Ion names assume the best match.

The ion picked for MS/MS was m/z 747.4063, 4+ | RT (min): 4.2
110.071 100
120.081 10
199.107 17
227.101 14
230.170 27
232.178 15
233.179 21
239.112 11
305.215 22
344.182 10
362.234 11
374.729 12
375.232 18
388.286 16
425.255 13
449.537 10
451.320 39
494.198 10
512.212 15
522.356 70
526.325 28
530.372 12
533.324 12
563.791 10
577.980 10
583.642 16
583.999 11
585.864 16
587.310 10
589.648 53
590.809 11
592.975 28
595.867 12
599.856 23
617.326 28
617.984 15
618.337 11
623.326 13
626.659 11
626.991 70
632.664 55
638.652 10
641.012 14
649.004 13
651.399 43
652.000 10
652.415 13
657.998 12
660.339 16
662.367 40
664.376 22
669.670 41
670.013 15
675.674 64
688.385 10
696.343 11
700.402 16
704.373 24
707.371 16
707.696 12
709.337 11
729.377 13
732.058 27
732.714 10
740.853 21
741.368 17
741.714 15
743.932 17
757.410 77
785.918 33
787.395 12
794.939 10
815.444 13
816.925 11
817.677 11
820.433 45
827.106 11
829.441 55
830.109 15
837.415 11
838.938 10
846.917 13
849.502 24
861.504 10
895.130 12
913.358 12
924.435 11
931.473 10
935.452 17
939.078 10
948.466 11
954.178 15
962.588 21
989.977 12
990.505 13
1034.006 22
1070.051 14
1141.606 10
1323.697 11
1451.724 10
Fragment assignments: immonium H at 110.071; immonium F at 120.081; tag ion at 305.215; internal TEI at 344.182; b1 at 362.234; y4(2+) at 374.729; y5(2+) at 425.255; y1 at 451.320; y2 at 522.356; b5(2+) at 526.325; b6(2+) at 599.856; b13(3+) at 632.664; y3 at 651.399; b7(2+) at 664.376; b14(3+) at 675.674; b9(2+) at 757.410; b10(2+) at 785.918; b11-H2O(2+) at 820.433; b11(2+) at 829.441; y5 at 849.502; y6 at 962.588
Proposed sequence: (+304.21)-GEAGK(+304.21)FEAN(+0.98)GSHTEITPEAK(+304.21), very strong
PTMs: a TMTpro tag on the N-terminus, a TMTpro tag on K5, deamidation on N9 and a TMTpro tag on K20 | Monoisotopic mass: 2985.5865 Da | Mass error: +3.2 ppm | Matched intensity: 38% | Backbone bonds with an ion: 14 of 19 | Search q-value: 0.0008 | Residues whose order the peaks leave open: E2-K5, A8-N9, H12-T13

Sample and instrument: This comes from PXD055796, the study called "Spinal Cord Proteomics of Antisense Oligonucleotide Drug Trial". Taxon: Homo sapiens. Conditions of this sample: run type: fraction series; material: spinal cord tissue; extract: high-pH reversed-phase peptide fraction; fraction: 62. Proteins were digested with trypsin. Note that the data were acquired on Orbitrap Astral with HCD fragmentation.